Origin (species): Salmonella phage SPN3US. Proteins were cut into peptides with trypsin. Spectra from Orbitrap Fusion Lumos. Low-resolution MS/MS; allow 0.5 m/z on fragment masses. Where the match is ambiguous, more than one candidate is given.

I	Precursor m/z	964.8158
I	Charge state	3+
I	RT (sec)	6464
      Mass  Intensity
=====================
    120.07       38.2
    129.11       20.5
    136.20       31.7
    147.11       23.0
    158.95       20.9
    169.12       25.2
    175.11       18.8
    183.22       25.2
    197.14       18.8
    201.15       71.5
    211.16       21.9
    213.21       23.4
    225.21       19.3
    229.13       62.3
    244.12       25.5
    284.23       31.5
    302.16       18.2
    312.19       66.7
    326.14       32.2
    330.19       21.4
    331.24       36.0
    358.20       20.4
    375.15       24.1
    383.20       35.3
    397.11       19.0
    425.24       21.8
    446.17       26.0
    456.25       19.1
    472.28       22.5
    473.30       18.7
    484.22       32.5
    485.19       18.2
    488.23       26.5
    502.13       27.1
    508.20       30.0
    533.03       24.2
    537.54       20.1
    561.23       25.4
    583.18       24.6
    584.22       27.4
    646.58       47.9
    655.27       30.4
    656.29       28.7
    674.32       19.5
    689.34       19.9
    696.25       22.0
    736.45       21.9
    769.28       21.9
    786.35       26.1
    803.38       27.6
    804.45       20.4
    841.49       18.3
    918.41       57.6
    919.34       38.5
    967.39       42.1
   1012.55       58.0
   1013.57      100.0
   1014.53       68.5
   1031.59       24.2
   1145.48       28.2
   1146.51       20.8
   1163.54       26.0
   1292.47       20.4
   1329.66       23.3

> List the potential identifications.
1) AFWLHPDVPVEVEVENLDELDDALK (0.99)

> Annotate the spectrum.
120.07 immonium F
129.11 y1-H2O
147.11 y1
158.95 immonium W
201.15 b2-H2O
331.24 y3
446.17 y4
484.22 b8++
561.23 y5
646.58 b11++
655.27 b5
674.32 y6
696.25 b12++
786.35 y7-NH3
803.38 y7
918.41 y8
919.34 y8 M+1
1013.57 y18++
1031.59 y9
1145.48 y10
1146.51 y10 M+1